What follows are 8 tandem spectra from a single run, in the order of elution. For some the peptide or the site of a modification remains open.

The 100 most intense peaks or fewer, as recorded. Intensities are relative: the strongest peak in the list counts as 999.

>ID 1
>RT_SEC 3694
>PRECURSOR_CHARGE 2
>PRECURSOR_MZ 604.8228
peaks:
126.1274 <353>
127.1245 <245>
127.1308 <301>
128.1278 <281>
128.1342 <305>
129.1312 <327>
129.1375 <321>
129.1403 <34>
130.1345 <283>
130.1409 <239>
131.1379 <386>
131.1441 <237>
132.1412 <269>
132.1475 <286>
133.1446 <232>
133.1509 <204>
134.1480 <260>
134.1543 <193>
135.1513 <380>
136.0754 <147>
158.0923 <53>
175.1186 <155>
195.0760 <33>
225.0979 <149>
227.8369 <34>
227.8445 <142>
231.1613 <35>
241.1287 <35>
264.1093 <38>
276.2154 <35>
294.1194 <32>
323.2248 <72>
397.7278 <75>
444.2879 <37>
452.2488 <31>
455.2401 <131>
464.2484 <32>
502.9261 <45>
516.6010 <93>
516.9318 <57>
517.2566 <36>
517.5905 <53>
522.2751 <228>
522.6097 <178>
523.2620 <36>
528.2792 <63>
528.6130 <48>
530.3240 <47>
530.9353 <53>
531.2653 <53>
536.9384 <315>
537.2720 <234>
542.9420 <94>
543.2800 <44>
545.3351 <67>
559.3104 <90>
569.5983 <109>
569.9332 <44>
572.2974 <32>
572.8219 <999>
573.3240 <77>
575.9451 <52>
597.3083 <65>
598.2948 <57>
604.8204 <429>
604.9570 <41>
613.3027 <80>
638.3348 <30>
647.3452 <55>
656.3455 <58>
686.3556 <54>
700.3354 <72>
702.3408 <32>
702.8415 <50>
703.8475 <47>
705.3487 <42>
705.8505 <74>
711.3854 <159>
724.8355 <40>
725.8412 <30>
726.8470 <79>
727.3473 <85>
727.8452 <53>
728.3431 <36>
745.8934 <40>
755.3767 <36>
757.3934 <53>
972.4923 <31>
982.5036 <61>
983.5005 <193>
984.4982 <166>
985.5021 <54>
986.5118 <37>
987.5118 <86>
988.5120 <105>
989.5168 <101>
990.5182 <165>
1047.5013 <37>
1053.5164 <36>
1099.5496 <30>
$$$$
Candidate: [TMTpro]-M[Oxidation]AAPSQQR
Match probability: 50%
Could also be: n/a
Precursor neutral mass: 1207.631 Da
Assigned peaks: 175.1186 y_1+ +R, 686.3556 y_6+, 757.3934 y_7+ +A, 452.2488 b_1+ +[TMTpro]-M[Oxidation], 158.0923 y_1-NH3+, 597.3083 y_5-H2O+, 598.2948 y_5-NH3+, 530.3240 b_3-CH4SO+, 572.8219 precursor-CH4SO++, 604.8204 precursor++, 126.1274 reporter, 127.1245 reporter, 127.1308 reporter, 128.1278 reporter, 128.1342 reporter, 129.1312 reporter, 129.1375 reporter, 129.1403 reporter, 130.1345 reporter, 130.1409 reporter, 131.1379 reporter, 131.1441 reporter, 132.1412 reporter, 132.1475 reporter, 133.1446 reporter, 133.1509 reporter, 134.1480 reporter, 134.1543 reporter, 135.1513 reporter, 573.3240 precursor-CH4SO++ isotope

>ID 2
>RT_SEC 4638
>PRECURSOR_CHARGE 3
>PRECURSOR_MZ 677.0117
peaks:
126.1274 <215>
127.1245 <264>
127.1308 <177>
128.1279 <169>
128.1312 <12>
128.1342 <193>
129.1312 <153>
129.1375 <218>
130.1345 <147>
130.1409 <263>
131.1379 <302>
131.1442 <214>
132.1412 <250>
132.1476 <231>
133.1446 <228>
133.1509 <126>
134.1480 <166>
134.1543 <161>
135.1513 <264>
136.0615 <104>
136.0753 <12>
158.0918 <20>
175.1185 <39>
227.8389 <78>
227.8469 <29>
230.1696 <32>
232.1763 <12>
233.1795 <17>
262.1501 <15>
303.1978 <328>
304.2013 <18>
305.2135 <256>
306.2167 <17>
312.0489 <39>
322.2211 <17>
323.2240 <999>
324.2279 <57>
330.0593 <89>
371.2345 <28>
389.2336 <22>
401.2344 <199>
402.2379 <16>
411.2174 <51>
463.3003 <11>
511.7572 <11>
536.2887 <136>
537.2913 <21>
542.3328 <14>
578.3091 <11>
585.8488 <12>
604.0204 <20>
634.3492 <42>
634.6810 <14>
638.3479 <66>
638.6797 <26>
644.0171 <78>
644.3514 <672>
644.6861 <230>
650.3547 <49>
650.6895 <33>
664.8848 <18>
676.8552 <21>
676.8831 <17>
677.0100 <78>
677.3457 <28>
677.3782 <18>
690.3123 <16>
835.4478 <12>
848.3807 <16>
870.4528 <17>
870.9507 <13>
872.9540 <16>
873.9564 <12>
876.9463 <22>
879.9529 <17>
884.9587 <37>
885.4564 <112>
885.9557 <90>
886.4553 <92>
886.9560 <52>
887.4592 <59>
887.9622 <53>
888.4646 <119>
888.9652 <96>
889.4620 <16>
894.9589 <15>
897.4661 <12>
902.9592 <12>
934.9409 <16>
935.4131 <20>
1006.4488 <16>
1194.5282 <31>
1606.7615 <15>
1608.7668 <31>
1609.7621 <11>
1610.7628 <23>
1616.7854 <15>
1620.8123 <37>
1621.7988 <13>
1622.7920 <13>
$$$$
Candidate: [TMTpro]-K[TMTpro]TSASSASASNS[Phospho]SR
Match probability: 70%
Could also be: [TMTpro]-K[TMTpro]TSASSASAS[Phospho]NSSR [25%]
The peaks do not settle the modification site.
Protein's organism: Homo sapiens; Precursor neutral mass: 2028.013 Da
Assigned peaks, assuming the first: 175.1185 y_1+ +R, 262.1501 y_2+ +S, 463.3003 b_3++ +[TMTpro]-K[TMTpro]TS, 542.3328 b_5++ +AS, 585.8488 b_6++ +S, 664.8848 b_8++ +AS, 158.0918 y_1-NH3+, 690.3123 y_7-H3PO4+, 848.3807 y_9-H3PO4+, 935.4131 y_10-H3PO4+, 1006.4488 y_11-H3PO4+, 1194.5282 y_13-H3PO4+, 835.4478 b_12-H3PO4++, 644.3514 precursor-H3PO4+++, 677.0100 precursor+++, 305.2135 cleaved tag, 126.1274 reporter, 127.1245 reporter, 127.1308 reporter, 128.1279 reporter, 128.1312 reporter, 128.1342 reporter, 129.1312 reporter, 129.1375 reporter, 130.1345 reporter, 130.1409 reporter, 131.1379 reporter, 131.1442 reporter, 132.1412 reporter, 132.1476 reporter, 133.1446 reporter, 133.1509 reporter, 134.1480 reporter, 134.1543 reporter, 135.1513 reporter, 306.2167 cleaved tag isotope, 644.6861 precursor-H3PO4+++ isotope, 677.3457 precursor+++ isotope

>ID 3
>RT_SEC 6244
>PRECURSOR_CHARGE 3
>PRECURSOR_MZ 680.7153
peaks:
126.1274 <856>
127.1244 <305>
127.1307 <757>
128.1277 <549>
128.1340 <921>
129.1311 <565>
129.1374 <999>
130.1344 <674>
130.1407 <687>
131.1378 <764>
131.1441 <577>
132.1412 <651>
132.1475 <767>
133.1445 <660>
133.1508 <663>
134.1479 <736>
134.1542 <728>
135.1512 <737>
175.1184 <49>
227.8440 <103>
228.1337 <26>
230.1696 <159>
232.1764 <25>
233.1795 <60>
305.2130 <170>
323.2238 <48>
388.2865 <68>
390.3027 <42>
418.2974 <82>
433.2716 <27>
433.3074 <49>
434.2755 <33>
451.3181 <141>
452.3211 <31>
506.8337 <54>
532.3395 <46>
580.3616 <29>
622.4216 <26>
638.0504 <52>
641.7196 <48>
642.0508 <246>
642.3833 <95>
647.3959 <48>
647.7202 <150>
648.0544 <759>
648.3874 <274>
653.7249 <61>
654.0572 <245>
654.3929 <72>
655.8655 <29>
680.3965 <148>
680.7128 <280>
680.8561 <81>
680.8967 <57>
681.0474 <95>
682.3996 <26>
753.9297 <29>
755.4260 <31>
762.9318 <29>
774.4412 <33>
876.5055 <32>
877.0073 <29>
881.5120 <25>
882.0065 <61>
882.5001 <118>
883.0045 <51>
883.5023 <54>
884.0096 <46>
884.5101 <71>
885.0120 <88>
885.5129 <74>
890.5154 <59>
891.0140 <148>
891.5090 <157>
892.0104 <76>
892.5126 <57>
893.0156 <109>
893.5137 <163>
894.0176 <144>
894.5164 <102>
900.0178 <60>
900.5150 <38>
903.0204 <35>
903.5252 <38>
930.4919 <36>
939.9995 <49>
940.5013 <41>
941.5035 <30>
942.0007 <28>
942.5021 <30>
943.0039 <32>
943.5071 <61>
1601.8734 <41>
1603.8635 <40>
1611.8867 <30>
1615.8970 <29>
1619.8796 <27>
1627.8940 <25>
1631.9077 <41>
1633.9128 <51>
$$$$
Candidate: [TMTpro]-INQNSS[Phospho]K[TMTpro]EK[TMTpro]
Match probability: 50%
Could also be: [TMTpro]-INQNS[Phospho]SK[TMTpro]EK[TMTpro] [45%]
The peaks do not settle the modification site.
Protein's organism: Homo sapiens; Precursor neutral mass: 2039.124 Da
Assigned peaks, assuming the first: 451.3181 y_1+ +K[TMTpro], 580.3616 y_2+ +E, 506.8337 y_3++ +K[TMTpro], 418.2974 b_1+ +[TMTpro]-I, 532.3395 b_2+ +N, 774.4412 b_4+ +QN, 433.3074 y_1-H2O+, 762.9318 y_8-H3PO4++, 930.4919 b_6-H3PO4+, 390.3027 a_1+, 648.0544 precursor-H3PO4+++, 680.7128 precursor+++, 305.2130 cleaved tag, 126.1274 reporter, 127.1244 reporter, 127.1307 reporter, 128.1277 reporter, 128.1340 reporter, 129.1311 reporter, 129.1374 reporter, 130.1344 reporter, 130.1407 reporter, 131.1378 reporter, 131.1441 reporter, 132.1412 reporter, 132.1475 reporter, 133.1445 reporter, 133.1508 reporter, 134.1479 reporter, 134.1542 reporter, 135.1512 reporter, 452.3211 y_1+ isotope, 648.3874 precursor-H3PO4+++ isotope, 681.0474 precursor+++ isotope

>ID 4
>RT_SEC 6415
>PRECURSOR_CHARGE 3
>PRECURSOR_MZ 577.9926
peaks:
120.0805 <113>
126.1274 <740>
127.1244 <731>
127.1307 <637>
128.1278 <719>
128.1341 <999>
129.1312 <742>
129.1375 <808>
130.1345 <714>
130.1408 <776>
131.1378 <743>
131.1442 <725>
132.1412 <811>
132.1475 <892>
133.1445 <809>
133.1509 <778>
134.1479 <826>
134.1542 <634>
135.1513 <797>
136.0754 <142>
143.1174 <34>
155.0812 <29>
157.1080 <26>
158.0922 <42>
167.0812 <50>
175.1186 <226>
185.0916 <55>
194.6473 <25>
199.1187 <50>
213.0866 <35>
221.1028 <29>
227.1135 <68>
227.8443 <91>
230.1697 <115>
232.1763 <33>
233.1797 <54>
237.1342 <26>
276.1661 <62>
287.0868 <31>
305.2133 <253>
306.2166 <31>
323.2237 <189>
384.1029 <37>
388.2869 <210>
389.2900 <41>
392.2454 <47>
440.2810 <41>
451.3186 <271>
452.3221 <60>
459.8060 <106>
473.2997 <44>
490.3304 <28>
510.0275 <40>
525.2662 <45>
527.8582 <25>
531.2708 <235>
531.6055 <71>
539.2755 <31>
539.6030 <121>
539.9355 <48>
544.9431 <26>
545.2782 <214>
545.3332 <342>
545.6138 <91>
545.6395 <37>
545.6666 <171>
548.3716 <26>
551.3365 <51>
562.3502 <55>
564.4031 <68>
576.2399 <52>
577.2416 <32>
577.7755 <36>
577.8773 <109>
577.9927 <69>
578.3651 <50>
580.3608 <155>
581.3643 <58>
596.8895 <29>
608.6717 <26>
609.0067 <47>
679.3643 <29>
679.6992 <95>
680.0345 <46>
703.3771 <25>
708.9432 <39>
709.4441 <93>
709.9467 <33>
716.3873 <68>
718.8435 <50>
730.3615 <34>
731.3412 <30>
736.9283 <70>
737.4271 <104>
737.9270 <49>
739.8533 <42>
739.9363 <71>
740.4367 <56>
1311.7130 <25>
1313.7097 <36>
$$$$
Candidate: unassigned
Precursor neutral mass: 1730.956 Da

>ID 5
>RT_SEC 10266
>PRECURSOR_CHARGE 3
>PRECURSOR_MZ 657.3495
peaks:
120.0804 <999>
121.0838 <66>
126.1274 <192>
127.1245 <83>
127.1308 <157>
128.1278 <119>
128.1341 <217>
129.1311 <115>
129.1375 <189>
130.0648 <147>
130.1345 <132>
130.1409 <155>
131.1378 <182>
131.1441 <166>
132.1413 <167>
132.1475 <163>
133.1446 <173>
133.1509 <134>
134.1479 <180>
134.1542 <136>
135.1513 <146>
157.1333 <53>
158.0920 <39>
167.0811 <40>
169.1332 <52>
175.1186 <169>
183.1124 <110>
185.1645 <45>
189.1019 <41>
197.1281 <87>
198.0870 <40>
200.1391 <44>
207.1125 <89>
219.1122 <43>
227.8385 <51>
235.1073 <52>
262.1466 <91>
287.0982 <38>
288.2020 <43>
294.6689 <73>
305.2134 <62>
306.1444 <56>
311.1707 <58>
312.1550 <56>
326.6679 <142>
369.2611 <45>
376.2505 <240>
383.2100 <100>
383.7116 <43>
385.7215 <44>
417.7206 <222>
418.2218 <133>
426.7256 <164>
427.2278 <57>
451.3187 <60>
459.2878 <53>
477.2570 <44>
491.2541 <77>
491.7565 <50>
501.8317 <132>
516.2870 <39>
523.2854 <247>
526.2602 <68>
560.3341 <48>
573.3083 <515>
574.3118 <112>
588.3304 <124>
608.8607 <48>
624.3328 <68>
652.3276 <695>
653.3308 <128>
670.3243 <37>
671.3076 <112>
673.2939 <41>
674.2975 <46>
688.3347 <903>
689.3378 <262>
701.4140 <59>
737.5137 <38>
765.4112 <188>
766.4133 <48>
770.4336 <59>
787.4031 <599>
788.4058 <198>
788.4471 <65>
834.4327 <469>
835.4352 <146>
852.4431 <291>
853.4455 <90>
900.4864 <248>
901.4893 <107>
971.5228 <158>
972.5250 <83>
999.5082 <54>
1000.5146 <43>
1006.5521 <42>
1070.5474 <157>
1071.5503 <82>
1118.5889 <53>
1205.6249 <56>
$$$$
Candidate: unknown
Precursor neutral mass: 1969.027 Da

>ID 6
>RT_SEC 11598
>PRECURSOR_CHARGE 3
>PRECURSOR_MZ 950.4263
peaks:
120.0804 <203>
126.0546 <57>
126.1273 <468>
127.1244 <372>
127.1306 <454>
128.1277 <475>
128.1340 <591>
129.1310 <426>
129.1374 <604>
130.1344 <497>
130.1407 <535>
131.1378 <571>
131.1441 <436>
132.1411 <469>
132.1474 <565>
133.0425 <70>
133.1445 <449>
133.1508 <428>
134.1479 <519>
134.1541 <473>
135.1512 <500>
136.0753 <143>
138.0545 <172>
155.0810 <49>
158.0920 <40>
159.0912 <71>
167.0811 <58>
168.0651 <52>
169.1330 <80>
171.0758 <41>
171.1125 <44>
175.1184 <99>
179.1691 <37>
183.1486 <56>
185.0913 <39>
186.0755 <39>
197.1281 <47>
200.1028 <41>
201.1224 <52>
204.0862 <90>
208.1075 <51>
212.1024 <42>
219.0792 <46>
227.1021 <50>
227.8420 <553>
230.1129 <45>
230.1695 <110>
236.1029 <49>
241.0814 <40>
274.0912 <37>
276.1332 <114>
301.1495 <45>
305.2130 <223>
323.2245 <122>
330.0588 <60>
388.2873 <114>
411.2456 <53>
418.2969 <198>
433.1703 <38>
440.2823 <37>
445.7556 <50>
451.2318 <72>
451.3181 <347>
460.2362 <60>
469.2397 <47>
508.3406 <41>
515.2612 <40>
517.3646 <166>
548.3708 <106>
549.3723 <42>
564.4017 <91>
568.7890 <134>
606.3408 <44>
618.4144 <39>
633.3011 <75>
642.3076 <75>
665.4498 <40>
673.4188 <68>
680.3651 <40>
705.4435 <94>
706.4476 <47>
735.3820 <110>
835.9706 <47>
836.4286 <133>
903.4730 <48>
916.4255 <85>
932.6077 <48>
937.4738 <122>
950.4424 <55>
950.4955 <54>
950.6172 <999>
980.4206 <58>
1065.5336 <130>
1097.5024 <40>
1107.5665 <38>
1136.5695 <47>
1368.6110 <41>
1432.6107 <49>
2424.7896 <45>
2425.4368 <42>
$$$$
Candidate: none found
Precursor neutral mass: 2848.257 Da

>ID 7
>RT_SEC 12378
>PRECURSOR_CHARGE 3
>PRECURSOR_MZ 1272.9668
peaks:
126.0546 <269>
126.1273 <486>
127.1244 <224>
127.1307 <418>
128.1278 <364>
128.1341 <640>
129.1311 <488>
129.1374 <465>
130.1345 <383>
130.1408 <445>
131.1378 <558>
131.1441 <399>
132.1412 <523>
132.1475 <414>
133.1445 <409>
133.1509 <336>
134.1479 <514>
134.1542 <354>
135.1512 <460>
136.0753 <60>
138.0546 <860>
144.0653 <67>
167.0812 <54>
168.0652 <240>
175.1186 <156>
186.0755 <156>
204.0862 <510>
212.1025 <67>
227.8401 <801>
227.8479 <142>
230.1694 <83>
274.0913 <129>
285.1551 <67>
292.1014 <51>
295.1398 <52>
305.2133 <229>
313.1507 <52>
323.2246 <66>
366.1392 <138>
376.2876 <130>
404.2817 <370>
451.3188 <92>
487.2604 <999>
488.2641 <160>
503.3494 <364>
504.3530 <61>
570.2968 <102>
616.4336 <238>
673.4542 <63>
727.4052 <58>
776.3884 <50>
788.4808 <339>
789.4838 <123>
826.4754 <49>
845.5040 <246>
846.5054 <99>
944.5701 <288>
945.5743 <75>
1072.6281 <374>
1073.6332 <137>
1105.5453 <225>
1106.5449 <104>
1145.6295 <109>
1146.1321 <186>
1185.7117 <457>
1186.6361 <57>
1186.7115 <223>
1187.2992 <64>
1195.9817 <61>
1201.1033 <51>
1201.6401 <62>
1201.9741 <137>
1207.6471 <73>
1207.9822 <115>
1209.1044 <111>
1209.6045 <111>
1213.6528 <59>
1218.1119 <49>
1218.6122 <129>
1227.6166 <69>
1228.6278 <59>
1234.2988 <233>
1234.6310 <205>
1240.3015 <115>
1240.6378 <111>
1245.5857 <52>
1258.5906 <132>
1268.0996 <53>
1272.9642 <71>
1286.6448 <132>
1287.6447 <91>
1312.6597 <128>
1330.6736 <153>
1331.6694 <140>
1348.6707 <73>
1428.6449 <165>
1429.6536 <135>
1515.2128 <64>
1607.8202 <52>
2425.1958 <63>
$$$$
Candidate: unassigned
Precursor neutral mass: 3815.879 Da

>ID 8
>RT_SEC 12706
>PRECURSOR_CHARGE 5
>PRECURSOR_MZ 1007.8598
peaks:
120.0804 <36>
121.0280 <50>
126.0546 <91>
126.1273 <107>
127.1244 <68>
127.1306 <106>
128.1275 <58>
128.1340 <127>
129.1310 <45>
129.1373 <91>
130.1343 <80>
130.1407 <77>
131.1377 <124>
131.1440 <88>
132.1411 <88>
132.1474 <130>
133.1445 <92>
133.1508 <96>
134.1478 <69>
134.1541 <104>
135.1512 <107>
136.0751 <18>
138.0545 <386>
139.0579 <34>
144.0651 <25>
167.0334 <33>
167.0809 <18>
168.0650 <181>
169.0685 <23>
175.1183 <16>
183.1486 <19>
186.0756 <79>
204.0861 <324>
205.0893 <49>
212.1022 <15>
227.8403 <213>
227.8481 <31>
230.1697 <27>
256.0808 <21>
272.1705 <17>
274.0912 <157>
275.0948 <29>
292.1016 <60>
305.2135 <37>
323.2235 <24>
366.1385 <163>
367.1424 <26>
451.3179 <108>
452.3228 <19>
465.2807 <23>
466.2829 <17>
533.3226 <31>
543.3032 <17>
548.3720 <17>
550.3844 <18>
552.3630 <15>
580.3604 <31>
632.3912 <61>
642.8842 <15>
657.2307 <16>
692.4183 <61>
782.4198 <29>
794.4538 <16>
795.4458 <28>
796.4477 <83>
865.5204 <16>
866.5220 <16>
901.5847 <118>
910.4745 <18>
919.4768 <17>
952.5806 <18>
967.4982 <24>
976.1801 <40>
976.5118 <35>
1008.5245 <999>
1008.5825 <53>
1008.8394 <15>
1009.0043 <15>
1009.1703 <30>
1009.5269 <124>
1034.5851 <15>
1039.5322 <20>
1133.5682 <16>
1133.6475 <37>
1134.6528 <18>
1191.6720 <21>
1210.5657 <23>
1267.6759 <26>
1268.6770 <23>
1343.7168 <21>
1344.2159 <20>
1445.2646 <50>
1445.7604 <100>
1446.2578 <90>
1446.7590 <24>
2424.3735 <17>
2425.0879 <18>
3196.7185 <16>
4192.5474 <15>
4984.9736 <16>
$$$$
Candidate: no reliable match
Precursor neutral mass: 5034.263 Da

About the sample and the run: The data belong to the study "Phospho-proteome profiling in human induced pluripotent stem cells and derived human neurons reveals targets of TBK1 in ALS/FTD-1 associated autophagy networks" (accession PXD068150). The biological material was derived from Homo sapiens. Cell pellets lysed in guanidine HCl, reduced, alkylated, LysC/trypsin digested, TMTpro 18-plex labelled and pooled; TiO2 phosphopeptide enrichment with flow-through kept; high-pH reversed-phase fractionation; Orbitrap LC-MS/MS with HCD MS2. Experimental condition: method: TMTpro 18-plex, Orbitrap HCD MS2. The protease used was trypsin. Precursors were fragmented using HCD.